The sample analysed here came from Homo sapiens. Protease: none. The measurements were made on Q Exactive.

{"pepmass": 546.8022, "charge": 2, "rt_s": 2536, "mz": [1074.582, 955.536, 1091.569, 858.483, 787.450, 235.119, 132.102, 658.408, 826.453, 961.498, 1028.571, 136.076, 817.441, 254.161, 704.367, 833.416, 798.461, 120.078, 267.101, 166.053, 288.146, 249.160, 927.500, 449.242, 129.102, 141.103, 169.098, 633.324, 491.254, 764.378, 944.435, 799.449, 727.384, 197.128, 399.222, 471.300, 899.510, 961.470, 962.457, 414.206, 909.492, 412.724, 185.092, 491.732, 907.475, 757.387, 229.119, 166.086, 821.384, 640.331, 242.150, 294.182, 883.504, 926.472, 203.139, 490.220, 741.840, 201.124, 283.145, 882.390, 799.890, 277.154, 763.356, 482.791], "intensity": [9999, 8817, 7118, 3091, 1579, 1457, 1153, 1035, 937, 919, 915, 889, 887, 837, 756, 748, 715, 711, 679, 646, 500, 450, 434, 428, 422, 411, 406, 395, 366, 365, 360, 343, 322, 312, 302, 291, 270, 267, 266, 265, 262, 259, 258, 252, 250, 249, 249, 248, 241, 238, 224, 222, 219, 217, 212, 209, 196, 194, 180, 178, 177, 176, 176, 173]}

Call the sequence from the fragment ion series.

A neutral mass of 1091.590 Da follows from the precursor at m/z 546.8022 with charge 2+.

Take water plus a proton (19.018) as the start and read the y series from the C-terminus:
y1 132.102: +113.084 = L/I
y2 203.139: +71.037 = A
y 658.408: +455.269 = residues left unassigned
y 787.450: +129.042 = E
y 858.483: +71.033 = A
y 955.536: +97.053 = P
Last y ion to MH+: 137.06 = H

Series: b; read from: N-terminus; start: a proton (1.007):
b2 235.119: +234.112 = possibly A + Y, or F + S, or H + P
b 961.498: +726.379 = residues left unassigned
Whole peptide (MH+, less water) minus the last b ion: 113.09 = L/I

From these steps alone: HPAE(455.269 Da)AL. I and L are not distinguished.

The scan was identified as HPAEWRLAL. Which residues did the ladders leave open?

The gap of 455.269 is WRL, calculated 455.264.
Peptide mass: 1091.588 Da (calculated).

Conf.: confident, 99%
Identified fragments: 132.10 = y_1, 203.14 = y_2, 235.12 = b_2, 288.15 = b_3-H2O, 658.41 = y_5, 787.45 = y_6, 858.48 = y_7, 955.54 = y_8, 961.50 = b_8